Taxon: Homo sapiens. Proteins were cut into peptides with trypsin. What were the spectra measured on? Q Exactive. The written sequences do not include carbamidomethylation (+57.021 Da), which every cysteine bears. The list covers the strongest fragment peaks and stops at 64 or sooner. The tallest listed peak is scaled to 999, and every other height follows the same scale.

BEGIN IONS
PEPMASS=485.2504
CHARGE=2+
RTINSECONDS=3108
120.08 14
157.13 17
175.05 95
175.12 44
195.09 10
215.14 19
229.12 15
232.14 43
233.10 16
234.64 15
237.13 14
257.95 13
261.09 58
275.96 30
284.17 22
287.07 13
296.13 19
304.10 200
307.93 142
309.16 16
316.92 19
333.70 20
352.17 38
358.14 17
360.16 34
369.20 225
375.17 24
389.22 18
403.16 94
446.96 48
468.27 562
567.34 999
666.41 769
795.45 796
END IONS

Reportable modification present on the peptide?
Yes, this peptide carries carbamylation on the N-terminus.

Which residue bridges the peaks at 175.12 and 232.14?
Gap of 57.02 observed, consistent with residue mass 57.02 for glycine (G).

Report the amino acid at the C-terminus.
R = arginine.

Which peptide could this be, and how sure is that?
(carb)-MEVVVHGR
Match confidence: fairly high

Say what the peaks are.
- 175.12: y1
- 232.14: y2
- 369.20: y3
- 468.27: y4
- 234.64: y4^2+
- 567.34: y5
- 284.17: y5^2+
- 666.41: y6
- 333.70: y6^2+
- 795.45: y7
- 175.05: b1
- 304.10: b2
- 403.16: b3
- 352.17: y3-NH3
- 389.22: y7-H2O^2+
- 375.17: a3
- 195.09: HG internal
- 229.12: EV internal
- 237.13: VH internal